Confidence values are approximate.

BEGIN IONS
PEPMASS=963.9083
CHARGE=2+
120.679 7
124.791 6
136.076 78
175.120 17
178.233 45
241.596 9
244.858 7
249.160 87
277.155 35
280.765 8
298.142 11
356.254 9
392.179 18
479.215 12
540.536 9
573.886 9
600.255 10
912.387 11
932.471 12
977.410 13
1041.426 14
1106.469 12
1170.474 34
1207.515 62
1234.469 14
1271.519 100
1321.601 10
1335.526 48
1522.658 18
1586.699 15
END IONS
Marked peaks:
y10-CH4SO: 1271.519
a2: 249.160
imm. Y: 136.076
y10: 1335.526
b2: 277.155
y9-CH4SO: 1170.474
b3: 392.179
y1: 175.120
y9: 1234.469
b4: 479.215
y7-CH4SO: 912.387
y4: 600.255
Top hit: YLDSLTEEQTM(+15.99)M(+15.99)YDR [high]
Theoretical neutral mass: 1925.8023 Da; Precursor mass error: -0.1 ppm; Explained intensity: 63%; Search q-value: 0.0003; Organism: Trichoplusia ni

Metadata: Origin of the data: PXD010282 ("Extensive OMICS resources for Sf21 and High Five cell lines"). The study covers Spodoptera frugiperda and Trichoplusia ni. Experimental condition: strain: High Five; material: cells; extract: tryptic peptides, high pH reversed-phase prefractionated; method: MaxQuant Andromeda peak list, HCD FTMS. Cleavage enzyme: trypsin. The software merged each recognised isotope cluster into one peak at charge 1.